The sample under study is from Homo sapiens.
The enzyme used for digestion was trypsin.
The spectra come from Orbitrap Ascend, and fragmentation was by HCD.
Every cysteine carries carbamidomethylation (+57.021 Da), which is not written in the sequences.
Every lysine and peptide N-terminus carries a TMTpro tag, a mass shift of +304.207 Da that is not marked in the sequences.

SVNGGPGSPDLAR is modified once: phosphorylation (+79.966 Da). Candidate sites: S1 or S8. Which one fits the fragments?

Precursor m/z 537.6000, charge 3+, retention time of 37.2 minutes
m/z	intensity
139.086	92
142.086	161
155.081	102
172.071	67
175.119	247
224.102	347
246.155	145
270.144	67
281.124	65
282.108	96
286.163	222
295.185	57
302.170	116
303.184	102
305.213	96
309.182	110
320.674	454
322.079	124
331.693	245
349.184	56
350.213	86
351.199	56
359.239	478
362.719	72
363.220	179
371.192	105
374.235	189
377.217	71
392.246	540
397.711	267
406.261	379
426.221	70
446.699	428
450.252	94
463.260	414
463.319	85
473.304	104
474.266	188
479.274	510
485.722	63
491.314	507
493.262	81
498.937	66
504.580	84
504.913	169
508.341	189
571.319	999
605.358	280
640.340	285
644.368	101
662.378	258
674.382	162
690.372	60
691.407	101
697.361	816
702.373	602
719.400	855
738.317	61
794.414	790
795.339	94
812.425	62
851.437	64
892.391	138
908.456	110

The modification is assigned to S8: SVNGGPGS[+79.9663]PDLAR. It is S8, and not S1, that fits b1 at 392.246, b2 at 491.314 and b5 at 719.400.

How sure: confident
Labelled peaks: [(571.32, "y5"), (719.40, "b5"), (697.36, "y7-H3PO4"), (794.41, "y8-H3PO4"), (702.37, "b5-NH3"), (392.25, "b1"), (491.31, "b2"), (359.24, "y3"), (320.67, "y6-H3PO4(2+)"), (446.70, "y8(2+)"), (640.34, "y6-H3PO4"), (605.36, "b3"), (397.71, "y8-H3PO4(2+)"), (662.38, "b4"), (175.12, "y1"), (286.16, "y5(2+)"), (474.27, "y4"), (246.16, "y2"), (892.39, "y8"), (322.08, "internal PGS[+79.9663]"), (908.46, "y10-H3PO4"), (473.30, "b2-H2O"), (155.08, "internal GP"), (691.41, "a5"), (644.37, "b4-H2O"), (305.21, "whole tag"), (795.34, "y7"), (463.32, "a2"), (426.22, "y9-H3PO4(2+)"), (172.07, "internal NG"), (851.44, "y9-H3PO4"), (738.32, "y6"), (349.18, "y7-H3PO4(2+)")]